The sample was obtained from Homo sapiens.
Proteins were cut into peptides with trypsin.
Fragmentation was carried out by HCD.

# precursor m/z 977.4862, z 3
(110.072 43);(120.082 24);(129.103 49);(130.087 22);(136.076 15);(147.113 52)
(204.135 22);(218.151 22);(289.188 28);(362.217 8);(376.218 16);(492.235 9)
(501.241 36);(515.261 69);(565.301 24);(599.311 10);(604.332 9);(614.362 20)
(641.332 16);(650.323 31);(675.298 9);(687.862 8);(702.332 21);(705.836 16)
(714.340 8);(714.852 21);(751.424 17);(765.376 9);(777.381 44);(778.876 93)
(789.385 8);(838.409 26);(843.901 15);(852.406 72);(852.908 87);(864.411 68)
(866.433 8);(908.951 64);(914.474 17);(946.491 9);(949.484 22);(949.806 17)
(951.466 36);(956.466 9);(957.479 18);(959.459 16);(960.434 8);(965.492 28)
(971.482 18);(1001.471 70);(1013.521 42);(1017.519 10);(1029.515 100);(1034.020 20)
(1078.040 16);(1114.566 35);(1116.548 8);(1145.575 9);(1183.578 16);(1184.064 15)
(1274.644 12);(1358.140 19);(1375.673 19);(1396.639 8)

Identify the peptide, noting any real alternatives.
* AIRTTAHYDPATEEFIIHSPDFEAAK [confident, 99%]

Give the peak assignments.
immonium H: 110.07
immonium F: 120.08
y1-H2O: 129.10
y1-NH3: 130.09
immonium Y: 136.08
y1: 147.11
y2: 218.15
y3: 289.19
b7++: 376.22
y9-H2O++: 492.24
y9++: 501.24
b9++: 515.26
y5: 565.30
b11++: 599.31
b6: 614.36
PATEEF internal: 675.30
y12++: 687.86
b13-NH3++: 705.84
b7: 751.42
y7: 777.38
b14++: 778.88
b15-NH3++: 843.90
b15++: 852.41
b15++ M+1: 852.91
y8: 864.41
b16++: 908.95
y17++: 951.47
b17++: 965.49
parent-H2O+++: 971.48
y9: 1001.47
b9: 1029.52
b18++: 1034.02
y10: 1114.57
b21++: 1183.58

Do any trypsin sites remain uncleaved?
1: after R3.